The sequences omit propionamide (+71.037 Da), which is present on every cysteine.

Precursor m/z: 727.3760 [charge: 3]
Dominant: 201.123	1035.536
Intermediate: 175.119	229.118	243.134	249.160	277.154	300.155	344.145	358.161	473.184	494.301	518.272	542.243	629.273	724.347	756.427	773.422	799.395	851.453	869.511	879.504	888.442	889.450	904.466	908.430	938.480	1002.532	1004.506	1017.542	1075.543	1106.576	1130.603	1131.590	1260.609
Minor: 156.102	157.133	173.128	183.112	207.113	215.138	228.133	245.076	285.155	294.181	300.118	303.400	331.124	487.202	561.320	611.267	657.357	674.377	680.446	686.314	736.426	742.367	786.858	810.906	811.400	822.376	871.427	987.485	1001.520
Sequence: LADLFGW[Dioxidation]SQLIYNHITTR 35%
Assignments:
m/z 157.13: a2
m/z 175.12: y1
m/z 300.16: b3
m/z 810.91: y13++
m/z 904.47: y7
m/z 1017.54: y8

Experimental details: The material is from Homo sapiens. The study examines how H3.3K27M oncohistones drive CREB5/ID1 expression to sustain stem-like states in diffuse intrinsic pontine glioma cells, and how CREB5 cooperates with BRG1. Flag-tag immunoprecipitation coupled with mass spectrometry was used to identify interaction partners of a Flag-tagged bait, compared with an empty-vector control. The sample: material: anti-Flag immunoprecipitate from whole-cell lysate; extract: Flag affinity pull-down, SDS-PAGE gel bands. Digested with trypsin. Instrument: Q Exactive HF, HCD.